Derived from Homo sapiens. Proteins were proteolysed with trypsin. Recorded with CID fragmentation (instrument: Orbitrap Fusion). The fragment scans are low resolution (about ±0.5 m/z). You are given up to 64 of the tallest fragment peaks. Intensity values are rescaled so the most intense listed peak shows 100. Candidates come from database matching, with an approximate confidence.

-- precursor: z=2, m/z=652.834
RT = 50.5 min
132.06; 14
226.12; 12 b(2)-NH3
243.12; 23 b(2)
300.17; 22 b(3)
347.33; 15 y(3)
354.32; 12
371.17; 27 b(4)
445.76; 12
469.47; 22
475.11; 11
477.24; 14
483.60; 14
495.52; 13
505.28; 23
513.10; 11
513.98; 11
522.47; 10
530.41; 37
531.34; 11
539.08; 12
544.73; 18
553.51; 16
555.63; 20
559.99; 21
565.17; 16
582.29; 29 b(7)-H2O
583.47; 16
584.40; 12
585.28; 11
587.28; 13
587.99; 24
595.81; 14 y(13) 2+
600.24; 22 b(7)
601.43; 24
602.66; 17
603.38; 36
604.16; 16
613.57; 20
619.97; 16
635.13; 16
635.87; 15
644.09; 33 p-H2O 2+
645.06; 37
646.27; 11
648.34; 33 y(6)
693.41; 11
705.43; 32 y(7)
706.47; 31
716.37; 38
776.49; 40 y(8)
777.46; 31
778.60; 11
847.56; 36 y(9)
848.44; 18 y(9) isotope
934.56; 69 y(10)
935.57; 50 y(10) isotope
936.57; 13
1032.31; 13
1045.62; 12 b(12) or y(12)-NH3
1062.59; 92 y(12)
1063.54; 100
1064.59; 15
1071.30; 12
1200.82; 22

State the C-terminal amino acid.
Residue: lysine (K).

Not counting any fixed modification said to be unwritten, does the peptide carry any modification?
None.

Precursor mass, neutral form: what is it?
That works out to 1303.653 Da: (m/z − 1.00728) × 2.

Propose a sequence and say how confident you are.
  NQGASAAGPGFSLK (confidence 0.99)

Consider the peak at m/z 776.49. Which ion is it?
m/z 776.49, ion y(8), the last 8 residues (AGPGFSLK), charge 1+.

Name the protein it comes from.
Cyclin-dependent kinase 11A (CDK11A, Q9UQ88), residues 769 to 782; it is shared, with other genes numbering 1.

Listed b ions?
b2, b3, b4 and b7.